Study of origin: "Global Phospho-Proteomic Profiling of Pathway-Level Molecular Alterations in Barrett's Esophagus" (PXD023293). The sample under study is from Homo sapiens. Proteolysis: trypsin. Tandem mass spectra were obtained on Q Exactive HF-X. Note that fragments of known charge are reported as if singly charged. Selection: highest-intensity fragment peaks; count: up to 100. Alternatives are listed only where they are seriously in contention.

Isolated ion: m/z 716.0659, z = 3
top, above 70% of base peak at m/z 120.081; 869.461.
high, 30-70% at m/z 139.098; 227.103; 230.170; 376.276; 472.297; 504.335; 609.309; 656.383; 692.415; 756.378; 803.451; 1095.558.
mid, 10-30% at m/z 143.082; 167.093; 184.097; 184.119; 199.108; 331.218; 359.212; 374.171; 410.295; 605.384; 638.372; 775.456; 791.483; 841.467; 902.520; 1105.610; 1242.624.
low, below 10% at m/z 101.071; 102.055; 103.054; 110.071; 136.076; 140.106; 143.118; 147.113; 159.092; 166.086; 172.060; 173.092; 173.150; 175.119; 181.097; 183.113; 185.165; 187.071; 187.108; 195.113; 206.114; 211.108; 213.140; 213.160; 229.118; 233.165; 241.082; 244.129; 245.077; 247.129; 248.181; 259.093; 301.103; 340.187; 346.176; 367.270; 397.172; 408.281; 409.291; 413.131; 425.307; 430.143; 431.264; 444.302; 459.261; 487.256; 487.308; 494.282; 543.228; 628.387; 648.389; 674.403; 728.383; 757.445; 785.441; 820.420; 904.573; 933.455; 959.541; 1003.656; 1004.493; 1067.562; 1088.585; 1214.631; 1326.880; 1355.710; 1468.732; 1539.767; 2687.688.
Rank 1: [+229.1629]-TYN[+0.9840]FLPEFLVSTQK[+229.1629] (very high)
Chemical formula: C96[13C]8H158N18[15N]2O28; Theoretical neutral mass: 2145.1764 Da; Share of listed intensity explained: 58%; Bonds covered: 12 of 13; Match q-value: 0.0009; Protein: Leukocyte elastase inhibitor (SERPINB1, P30740); Protein positions: 97-110; Neutral mass: 2145.176 Da
Peak identities: Imm-Q at 101.071 | Imm-E at 102.055 | Imm-F at 120.081 | Imm-Y at 136.076 | int. LV-28 at 185.165 | int. VS at 187.108 | int. PE-28 at 199.108 | int. LV at 213.160 | int. PE at 227.103 | whole tag at 230.170 | b1 at 331.218 | int. LPE at 340.187 | int. PEF at 374.171 | y1 at 376.276 | int. FLPE at 487.256 | y2-17 at 487.308 | b2 at 494.282 | y2 at 504.335 | y3 at 605.384 | b3 at 609.309 | y4-18 at 674.403 | y4 at 692.415 | a4 at 728.383 | b4 at 756.378 | y5 at 791.483 | a5 at 841.467 | b5 at 869.461 | y6 at 904.573 | a7 at 1067.562 | b7 at 1095.558 | a8 at 1214.631 | b8 at 1242.624 | b9 at 1355.710